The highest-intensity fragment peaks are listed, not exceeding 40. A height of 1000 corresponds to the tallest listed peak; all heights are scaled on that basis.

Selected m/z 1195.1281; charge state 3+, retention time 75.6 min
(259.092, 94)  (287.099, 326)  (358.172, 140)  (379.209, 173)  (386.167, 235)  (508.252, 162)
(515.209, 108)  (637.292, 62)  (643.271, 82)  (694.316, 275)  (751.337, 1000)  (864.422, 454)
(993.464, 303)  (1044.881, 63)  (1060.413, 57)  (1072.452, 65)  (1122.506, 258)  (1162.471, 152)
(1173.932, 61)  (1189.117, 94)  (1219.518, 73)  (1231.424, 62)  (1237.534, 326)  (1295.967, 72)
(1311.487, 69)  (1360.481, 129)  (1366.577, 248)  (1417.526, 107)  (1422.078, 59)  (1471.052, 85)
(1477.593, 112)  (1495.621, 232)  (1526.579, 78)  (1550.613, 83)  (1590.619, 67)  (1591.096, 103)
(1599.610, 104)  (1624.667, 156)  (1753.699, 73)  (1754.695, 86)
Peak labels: 259.092 is internal EE; 287.099 is b3; 358.172 is a4; 379.209 is y3; 386.167 is b4; 508.252 is y4; 515.209 is b5; 637.292 is y5; 643.271 is b6; 694.316 is y6; 751.337 is y7; 864.422 is y8; 993.464 is y9; 1044.881 is b18^2; 1060.413 is b19-98^2; 1072.452 is b10; 1122.506 is y10; 1162.471 is p-98^3; 1173.932 is b20^2; 1189.117 is p-18^3; 1219.518 is b11; 1237.534 is y11; 1295.967 is b22^2; 1311.487 is b23-98^2; 1360.481 is b23^2; 1366.577 is y12; 1422.078 is y25-98^2; 1471.052 is y25^2; 1495.621 is y13; 1526.579 is y26-17^2; 1550.613 is y27-98^2; 1591.096 is y27-17^2; 1599.610 is y27^2; 1624.667 is y14; 1753.699 is y15; 1754.695 is y15 13C
Proposed peptides:
1. NDGVEQGDEKFS(ph)GEEEEEEEDEELGGEEGFR [very strong, 99%]
Modified residues: phosphorylation on S12 | Formula: C142H208N37O70P | Calculated monoisotopic mass: 3582.3591 Da | Matched intensity: 95% | Neutral mass: 3582.362 Da | Stretches of unproven order: N1-G3, G7-K10, S12-E16, G29-R31

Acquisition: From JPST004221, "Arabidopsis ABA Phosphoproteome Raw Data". This sample is of Arabidopsis thaliana origin. Experimental condition: strain: Col-0; genotype: wild type; material: root; treatment: abscisic acid (ABA); dose: 50 µM; time: 0 min; extract: phosphopeptide enrichment (HAMMOC). The digesting enzyme was trypsin. Data were collected with HCD fragmentation on Q Exactive.